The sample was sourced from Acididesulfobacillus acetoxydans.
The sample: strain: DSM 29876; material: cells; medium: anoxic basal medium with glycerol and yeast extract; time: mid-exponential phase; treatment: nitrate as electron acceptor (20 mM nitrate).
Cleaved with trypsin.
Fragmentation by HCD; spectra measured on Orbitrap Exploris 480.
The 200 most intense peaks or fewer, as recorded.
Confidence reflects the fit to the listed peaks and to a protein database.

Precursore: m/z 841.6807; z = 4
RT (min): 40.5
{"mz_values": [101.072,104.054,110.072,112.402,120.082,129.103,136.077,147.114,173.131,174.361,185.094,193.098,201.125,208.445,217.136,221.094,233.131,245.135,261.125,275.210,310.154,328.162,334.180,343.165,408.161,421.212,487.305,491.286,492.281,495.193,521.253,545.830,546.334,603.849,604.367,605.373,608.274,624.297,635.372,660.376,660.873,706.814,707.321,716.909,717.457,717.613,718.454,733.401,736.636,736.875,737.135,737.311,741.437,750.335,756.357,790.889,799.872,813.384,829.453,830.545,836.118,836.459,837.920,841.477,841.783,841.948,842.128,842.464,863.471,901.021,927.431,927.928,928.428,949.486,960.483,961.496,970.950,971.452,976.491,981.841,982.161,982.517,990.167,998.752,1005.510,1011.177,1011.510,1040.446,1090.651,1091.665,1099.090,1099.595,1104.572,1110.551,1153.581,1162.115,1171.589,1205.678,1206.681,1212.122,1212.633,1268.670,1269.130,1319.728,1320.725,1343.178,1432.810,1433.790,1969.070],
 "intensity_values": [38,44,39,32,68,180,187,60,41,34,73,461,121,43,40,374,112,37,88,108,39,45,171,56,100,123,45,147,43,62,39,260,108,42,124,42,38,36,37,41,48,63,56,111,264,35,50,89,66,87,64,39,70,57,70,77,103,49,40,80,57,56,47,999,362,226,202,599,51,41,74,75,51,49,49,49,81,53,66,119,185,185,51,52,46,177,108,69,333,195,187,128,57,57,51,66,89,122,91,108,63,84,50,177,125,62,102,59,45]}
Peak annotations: Imm-M (104.054); y1-H2O (129.103); Imm-Y (136.077); y1 (147.114); internal IS-CO (173.131); internal SP (185.094); a2 (193.098); internal IS (201.125); b2 (221.094); internal PY-CO (233.131); internal PY (261.125); y2 (275.210); b3 (334.180); internal LND (343.165); internal PYM(+15.99) (408.161); b4 (421.212); y4 (491.286); internal SPYM(+15.99) (495.193); y9^2+ (545.830); y9^2+ isotope (546.334); y5 (604.367); y5 isotope (605.373); y11^2+ (660.376); y11^2+ isotope (660.873); y12^2+ (716.909); y6 (717.457); y6 isotope (718.454); y7 (830.545); y24^3+ (949.486); y25^3+ (981.841); y9 (1090.651); y10 (1205.678); y10 isotope (1206.681); y21^2+ (1212.122); y21^2+ isotope (1212.633); y22^2+ (1268.670); y11 (1319.728); y11 isotope (1320.725); y12 (1432.810)
Peptide candidates:
#1 GYISPYM(+15.99)ITDTDKMEAVLNDPYILITDKK - 95%
Formula: C151H239N33O49S2; Monoisotopic mass: 3362.6666 Da; Precursor mass error: +8.1 ppm; Intensity explained: 43%; Bonds covered: 16 of 28; Precursor neutral mass: 3362.694 Da